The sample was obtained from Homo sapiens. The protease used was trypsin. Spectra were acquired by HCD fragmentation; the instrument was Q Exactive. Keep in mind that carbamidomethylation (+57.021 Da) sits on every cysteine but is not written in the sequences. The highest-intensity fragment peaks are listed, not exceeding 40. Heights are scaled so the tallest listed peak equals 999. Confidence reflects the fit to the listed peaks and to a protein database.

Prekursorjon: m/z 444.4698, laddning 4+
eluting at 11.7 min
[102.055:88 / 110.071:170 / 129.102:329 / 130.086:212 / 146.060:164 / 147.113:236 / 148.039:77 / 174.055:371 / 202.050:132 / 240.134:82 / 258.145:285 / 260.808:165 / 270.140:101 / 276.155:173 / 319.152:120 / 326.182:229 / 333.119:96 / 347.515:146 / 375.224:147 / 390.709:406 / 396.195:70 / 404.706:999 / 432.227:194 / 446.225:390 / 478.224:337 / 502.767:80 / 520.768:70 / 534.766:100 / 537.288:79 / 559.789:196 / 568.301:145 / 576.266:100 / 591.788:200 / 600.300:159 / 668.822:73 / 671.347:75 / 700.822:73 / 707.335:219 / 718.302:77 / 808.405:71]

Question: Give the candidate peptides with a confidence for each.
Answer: RKEQEHM(+15.99)INW(+31.99)VEK
Conf.: fairly high, 90%

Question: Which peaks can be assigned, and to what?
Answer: imm E at 102.055; imm H at 110.071; y_1-H2O at 129.102; y_1-NH3 at 130.086; y_1 at 147.113; y_2-H2O at 258.145; b_6^3 at 270.140; y_2 at 276.155; b_7^3 at 319.152; internal NW(+31.99) at 333.119; y_3 at 375.224; b_6-NH3^2 at 396.195; b_6^2 at 404.706; b_7^2 at 478.224; b_8^2 at 534.766; y_4-NH3 at 576.266; b_9^2 at 591.788; b_5 at 671.347; b_10^2 at 700.822; y_5 at 707.335; b_6 at 808.405

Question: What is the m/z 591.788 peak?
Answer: m/z 591.788: b_9^2, the first 9 residues (RKEQEHMIN), charge 2+.

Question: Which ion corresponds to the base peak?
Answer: Identity of m/z 404.706: b_6^2 - the first 6 residues (RKEQEH), charge 2+.